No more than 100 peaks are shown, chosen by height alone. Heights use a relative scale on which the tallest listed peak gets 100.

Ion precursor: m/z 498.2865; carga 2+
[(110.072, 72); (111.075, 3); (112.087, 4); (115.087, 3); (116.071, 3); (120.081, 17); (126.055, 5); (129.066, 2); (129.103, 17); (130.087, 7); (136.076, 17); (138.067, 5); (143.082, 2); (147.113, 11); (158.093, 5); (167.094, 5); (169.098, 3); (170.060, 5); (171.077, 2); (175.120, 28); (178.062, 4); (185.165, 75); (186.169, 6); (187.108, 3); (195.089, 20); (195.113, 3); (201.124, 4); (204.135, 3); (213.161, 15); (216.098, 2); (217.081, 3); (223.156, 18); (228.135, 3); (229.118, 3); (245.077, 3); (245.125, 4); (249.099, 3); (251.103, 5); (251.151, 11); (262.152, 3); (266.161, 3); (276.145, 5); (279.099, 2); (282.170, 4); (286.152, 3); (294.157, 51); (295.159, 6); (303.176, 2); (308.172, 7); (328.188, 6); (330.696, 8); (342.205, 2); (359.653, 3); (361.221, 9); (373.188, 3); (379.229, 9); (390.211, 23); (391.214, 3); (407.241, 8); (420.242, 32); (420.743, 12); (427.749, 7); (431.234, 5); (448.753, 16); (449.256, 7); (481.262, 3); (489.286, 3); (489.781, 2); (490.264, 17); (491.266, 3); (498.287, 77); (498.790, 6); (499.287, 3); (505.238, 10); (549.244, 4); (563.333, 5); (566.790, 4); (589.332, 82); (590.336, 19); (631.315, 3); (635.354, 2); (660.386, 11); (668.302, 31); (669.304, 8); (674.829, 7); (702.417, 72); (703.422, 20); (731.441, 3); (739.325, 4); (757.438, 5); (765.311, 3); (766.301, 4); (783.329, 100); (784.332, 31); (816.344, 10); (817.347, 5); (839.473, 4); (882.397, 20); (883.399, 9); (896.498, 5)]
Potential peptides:
1. VGHIVEVSR, 99%
Molecular formula: C43H74N14O13
Calculated mass: 994.5560 Da
Share of listed intensity explained: 63%
Observed mass: 994.558 Da
Residues whose order the peaks leave open: none
Explained peaks: 589.332 is y5+, 498.287 is parent++, 185.165 is int. IV-CO, 110.072 is imm. H, 702.417 is y6+, 294.157 is b3+, 420.242 is y7++, 175.120 is y1+, 703.422 is y6+ isotope, 195.089 is int. GH, 590.336 is y5+ isotope, 223.156 is int. HI-CO, 490.264 is y4+, 129.103 is a2+, 448.753 is y8++, 213.161 is int. IV, 420.743 is y7++ isotope, 251.151 is int. HI, 361.221 is y3+, 407.241 is b4+, 308.172 is int. GHI, 449.256 is y8++ isotope, 295.159 is b3+ isotope, 498.790 is parent++ isotope, 186.169 is int. IV-CO isotope, 328.188 is int. VEV, 158.093 is y1-NH3+, 896.498 is y8+, 276.145 is b3-H2O+, 167.094 is int. GH-CO, 245.125 is y2-NH3+, 201.124 is int. VE-CO, 112.087 is imm. R-NH3, 839.473 is y7+, 187.108 is int. VS, 262.152 is y2+, 111.075 is imm. H isotope, 229.118 is int. VE, 266.161 is a3+, 499.287 is parent++ 2nd isotope, 169.098 is int. VS-H2O, 491.266 is y4+ isotope, 489.286 is parent-H2O++, 342.205 is int. IVE, 635.354 is b6+

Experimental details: Species of origin: Bombyx mori. The protease here was trypsin. These are HCD spectra acquired on Orbitrap Exploris 480.